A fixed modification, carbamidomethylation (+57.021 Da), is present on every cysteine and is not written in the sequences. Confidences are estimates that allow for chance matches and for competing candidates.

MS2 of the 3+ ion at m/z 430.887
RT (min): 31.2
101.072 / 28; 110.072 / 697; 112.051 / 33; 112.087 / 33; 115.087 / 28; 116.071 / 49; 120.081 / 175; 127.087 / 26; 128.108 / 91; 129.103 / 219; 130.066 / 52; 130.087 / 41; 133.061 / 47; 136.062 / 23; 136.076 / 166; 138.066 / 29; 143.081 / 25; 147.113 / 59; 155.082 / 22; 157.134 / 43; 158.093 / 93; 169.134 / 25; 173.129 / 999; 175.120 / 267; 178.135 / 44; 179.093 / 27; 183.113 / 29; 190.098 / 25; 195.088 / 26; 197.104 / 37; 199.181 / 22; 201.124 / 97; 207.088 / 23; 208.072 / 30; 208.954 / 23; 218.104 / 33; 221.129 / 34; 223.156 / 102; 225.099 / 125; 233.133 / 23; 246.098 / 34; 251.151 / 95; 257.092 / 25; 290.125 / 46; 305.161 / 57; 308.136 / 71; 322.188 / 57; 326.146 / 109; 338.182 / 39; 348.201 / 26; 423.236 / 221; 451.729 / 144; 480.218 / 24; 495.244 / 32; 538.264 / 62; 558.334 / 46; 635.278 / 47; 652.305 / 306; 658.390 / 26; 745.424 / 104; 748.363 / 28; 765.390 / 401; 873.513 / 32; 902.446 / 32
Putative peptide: SLTSHLNDTFR
Posterior probability: 0.99
Modifications: none; Chemical formula: C55H87N17O19; Explained intensity: 73%; Protein's organism: Homo sapiens; Residues the ladder does not order: S1-L2
Fragment annotation:
* 175.120 = y1
* 322.188 = y2
* 423.236 = y3
* 538.264 = y4
* 652.305 = y5
* 765.390 = y6
* 902.446 = y7
* 451.729 = y7^2+
* 495.244 = y8^2+
* 201.124 = b2
* 158.093 = y1-NH3
* 305.161 = y2-NH3
* 635.278 = y5-NH3
* 748.363 = y6-NH3
* 183.113 = b2-H2O
* 173.129 = a2
* 197.104 = SH-CO internal
* 207.088 = SH-H2O internal
* 223.156 = HL-CO internal
* 225.099 = SH internal
* 251.151 = HL internal
* 308.136 = TSH-H2O internal
* 326.146 = TSH internal
* 338.182 = SHL internal
* 480.218 = HLND internal
* 110.072 = H immonium
* 112.087 = R-NH3 immonium
* 120.081 = F immonium

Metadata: The sample was sourced from Homo sapiens. Experimental condition: strain: HUVEC (primary human umbilical vein endothelial cells); material: endothelial cells; treatment: interleukin 1-beta; extract: nuclear protein fraction; method: label-free DDA, Q Exactive. Acquired with HCD fragmentation.